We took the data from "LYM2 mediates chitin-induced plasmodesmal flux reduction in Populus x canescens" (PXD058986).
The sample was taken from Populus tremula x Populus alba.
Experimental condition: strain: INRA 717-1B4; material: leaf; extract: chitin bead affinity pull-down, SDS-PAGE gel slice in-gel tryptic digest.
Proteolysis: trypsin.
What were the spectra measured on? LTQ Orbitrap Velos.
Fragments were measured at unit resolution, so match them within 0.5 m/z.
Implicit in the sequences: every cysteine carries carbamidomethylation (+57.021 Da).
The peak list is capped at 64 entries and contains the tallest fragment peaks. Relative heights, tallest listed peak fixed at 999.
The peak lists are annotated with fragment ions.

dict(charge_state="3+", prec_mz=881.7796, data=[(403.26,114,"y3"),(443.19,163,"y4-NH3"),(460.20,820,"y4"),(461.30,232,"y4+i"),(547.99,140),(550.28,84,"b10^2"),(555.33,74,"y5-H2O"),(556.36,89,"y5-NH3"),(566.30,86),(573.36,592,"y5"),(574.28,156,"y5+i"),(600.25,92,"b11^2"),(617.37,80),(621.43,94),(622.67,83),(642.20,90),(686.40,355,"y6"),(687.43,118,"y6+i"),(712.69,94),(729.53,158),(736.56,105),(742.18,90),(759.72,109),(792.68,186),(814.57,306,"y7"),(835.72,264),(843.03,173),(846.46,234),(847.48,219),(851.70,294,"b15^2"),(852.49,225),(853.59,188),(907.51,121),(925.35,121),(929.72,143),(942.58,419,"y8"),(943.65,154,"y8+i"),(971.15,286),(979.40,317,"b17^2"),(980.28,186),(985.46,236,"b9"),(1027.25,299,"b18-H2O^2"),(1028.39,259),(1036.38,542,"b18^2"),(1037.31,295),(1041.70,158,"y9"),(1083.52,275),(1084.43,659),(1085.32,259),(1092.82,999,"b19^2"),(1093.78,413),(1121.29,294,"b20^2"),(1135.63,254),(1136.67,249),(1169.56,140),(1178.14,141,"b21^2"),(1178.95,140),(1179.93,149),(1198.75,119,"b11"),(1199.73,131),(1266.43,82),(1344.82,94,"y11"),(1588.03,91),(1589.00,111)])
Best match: GRDTVSQQINVTCE[Methyl]VQQLLGNNR
How sure: good, 90%
PTMs: methylation on E14
Formula: C107H183N37O39S
Error: -0.9 ppm
Precursor neutral mass: 2642.317 Da
Order not fixed by the main ion series: G1-I9, C13-E14, N22-R23